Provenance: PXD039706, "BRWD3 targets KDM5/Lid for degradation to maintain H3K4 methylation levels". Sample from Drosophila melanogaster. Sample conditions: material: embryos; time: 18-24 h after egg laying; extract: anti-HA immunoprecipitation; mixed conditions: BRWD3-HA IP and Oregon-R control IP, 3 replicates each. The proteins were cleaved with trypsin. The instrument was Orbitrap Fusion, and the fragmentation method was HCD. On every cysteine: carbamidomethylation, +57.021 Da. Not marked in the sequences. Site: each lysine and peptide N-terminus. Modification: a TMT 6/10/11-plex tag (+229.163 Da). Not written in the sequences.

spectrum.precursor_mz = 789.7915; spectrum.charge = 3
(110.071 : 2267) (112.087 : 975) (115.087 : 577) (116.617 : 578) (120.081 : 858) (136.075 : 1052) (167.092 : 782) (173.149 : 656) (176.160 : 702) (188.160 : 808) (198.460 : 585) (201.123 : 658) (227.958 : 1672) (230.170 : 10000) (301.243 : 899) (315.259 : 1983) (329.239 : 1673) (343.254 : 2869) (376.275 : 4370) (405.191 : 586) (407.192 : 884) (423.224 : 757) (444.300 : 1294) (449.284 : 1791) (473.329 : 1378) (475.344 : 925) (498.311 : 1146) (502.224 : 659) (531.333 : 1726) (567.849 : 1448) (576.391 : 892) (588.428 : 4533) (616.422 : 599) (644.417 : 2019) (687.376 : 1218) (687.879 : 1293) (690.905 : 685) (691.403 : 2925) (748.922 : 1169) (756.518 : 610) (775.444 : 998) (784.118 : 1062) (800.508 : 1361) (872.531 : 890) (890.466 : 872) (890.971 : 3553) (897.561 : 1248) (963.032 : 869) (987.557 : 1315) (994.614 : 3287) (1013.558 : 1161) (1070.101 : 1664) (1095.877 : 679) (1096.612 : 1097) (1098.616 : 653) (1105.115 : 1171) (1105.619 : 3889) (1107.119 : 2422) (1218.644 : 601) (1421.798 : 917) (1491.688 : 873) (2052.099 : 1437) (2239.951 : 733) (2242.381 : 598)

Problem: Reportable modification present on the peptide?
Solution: No, there is none to report.

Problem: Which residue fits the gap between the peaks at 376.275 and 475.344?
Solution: They sit 99.069 apart, and that matches valine (V) (residue mass 99.068).

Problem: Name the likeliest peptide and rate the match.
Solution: LTSIIDDTERPPPDLVK
Confidence: 99%

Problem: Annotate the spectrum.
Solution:
m/z 376.275: y1
m/z 475.344: y2
m/z 588.428: y3
m/z 800.508: y5
m/z 897.561: y6
m/z 449.284: y6^2
m/z 994.614: y7
m/z 690.905: y10^2
m/z 343.254: b1
m/z 444.300: b2
m/z 531.333: b3
m/z 644.417: b4
m/z 872.531: b6
m/z 987.557: b7
m/z 687.376: b10^2
m/z 890.466: b14^2
m/z 315.259: a1
m/z 616.422: a4
m/z 784.118: p-NH3^3
m/z 407.192: int(PPPD)
m/z 423.224: int(PPDL)
m/z 502.224: int(DTER)
m/z 112.087: imm(R-NH3)
m/z 230.170: cleaved tag
m/z 687.879: b10^2+i

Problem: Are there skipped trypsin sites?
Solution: None.